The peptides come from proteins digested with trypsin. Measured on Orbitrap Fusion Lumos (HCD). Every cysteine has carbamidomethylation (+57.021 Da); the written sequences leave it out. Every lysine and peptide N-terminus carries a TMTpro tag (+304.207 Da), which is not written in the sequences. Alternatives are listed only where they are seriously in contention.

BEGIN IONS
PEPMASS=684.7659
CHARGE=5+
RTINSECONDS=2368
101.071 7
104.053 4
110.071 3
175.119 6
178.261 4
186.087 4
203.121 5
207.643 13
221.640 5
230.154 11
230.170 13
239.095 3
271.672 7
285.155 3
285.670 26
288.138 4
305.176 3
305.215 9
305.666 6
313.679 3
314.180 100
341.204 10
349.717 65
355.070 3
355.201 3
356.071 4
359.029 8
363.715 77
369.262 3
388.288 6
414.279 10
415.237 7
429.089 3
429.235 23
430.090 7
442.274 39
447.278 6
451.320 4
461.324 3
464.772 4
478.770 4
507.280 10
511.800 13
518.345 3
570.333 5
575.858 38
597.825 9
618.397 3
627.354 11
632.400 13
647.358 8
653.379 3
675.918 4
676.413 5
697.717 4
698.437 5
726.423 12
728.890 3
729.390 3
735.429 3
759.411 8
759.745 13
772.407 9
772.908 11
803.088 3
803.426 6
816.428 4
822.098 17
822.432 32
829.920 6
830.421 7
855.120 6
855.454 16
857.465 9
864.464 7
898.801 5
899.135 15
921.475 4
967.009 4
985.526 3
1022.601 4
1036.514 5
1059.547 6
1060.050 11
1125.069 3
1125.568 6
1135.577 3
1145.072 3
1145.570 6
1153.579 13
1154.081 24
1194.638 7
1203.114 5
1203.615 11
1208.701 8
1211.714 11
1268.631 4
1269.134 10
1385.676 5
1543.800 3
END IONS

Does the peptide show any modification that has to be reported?
The answer is no.

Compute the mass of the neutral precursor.
3418.793 Da. Working: subtract the proton mass 1.00728 from the m/z, then multiply by 5.

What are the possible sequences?
1. HQGVMVGMGQKDSYVGDEAQSKR (0.99)

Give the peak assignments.
101.071 = immonium Q, 104.053 = immonium M, 110.071 = immonium H, 175.119 = y_1, 186.087 = int(QG), 221.640 = b_1++, 285.155 = int(QGV), 285.670 = b_2++, 288.138 = int(GVM), 305.176 = b_3-H2O++, 305.215 = intact tag, 305.666 = b_3-NH3++, 314.180 = b_3++, 355.201 = b_4-NH3++, 363.715 = b_4++, 414.279 = a_1, 429.235 = b_5++, 442.274 = b_1, 447.278 = y_5++, 478.770 = b_6++, 507.280 = b_7++, 511.800 = y_6++, 570.333 = b_2, 597.825 = y_8++, 627.354 = b_3, 647.358 = y_9++, 697.717 = y_13+++, 726.423 = b_4, 728.890 = y_10++, 729.390 = y_10++ M+1, 759.411 = y_15+++, 759.745 = y_15+++ M+1, 772.407 = y_11++, 772.908 = y_11++ M+1, 803.088 = y_16+++, 803.426 = y_16+++ M+1, 822.098 = y_17+++, 822.432 = y_17+++ M+1, 829.920 = y_12++, 830.421 = y_12++ M+1, 855.120 = y_18+++, 855.454 = y_18+++ M+1, 857.465 = b_5, 898.801 = y_19+++, 899.135 = y_19+++ M+1, 1022.601 = y_6, 1194.638 = y_8, 1543.800 = y_11

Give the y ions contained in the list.
y1, y5, y6, y8, y9, y10, y11, y12, y13, y15, y16, y17, y18 and y19.

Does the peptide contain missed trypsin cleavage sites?
2 in total, after K11 and K22.